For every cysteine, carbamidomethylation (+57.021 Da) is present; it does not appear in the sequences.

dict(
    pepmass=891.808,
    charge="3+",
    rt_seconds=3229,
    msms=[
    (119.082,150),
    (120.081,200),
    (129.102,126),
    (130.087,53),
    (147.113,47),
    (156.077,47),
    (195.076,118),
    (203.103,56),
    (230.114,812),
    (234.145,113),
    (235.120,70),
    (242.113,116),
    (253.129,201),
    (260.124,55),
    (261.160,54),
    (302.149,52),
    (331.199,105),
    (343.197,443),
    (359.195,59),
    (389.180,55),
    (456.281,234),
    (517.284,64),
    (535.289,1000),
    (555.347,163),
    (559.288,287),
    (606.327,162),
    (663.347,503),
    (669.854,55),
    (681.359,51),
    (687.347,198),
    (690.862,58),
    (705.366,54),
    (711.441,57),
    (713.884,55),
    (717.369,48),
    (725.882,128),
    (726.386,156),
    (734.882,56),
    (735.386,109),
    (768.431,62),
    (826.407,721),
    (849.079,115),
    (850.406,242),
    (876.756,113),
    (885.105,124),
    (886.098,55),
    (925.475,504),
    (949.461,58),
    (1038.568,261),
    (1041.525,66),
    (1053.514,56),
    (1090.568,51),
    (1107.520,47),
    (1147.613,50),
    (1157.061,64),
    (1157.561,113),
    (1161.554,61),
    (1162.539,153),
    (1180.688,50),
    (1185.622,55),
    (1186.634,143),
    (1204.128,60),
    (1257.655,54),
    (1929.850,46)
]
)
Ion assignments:
* 147.113 = y(1) +K
* 234.145 = y(2) +S
* 535.289 = y(5) +PGF
* 606.327 = y(6) +A
* 663.347 = y(7) +G
* 826.407 = y(8) +Y
* 925.475 = y(9) +V
* 1038.568 = y(10) +L
* 1185.622 = y(11) +F
* 129.102 = y(1)-H2O
* 130.087 = y(1)-NH3
* 517.284 = y(5)-H2O
* 302.149 = int. PGF
* 343.197 = int. VKD
* 389.180 = int. YGAP
* 120.081 = imm(F)
Proposed peptide: LQ[Deamidated]VLVGVVKDEGSYFLVYGAPGFSK (50%) or LQVLVGVVKDEGSYFLVYGAPGFSK as its M+1 isotope (40%)
Protein match: Acetylcholinesterase (ACHE, P22303)
Species: Homo sapiens
Observed mass: 2672.402 Da

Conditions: The sample material stems from Homo sapiens. The data were collected using HCD fragmentation.